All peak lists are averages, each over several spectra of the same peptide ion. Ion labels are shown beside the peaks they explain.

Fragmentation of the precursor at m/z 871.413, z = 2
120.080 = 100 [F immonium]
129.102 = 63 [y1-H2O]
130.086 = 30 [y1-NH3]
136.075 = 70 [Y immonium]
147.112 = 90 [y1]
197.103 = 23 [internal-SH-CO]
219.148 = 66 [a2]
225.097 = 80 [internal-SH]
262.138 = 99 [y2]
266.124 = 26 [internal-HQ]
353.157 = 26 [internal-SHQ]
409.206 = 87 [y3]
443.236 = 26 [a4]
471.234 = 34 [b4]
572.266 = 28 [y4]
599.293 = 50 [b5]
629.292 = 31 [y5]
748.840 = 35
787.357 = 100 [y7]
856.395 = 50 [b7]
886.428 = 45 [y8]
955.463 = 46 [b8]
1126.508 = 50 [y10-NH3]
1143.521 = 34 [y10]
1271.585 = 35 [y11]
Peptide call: FVSHQQEVGTGYFDK
Posterior probability: 99%
Explained intensity: 97%; Protein: Isocitrate lyase (aceA, P0A9G6); Protein positions: 396-410; Organism: Escherichia coli

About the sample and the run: Derived from Escherichia coli. Fragmentation type: HCD.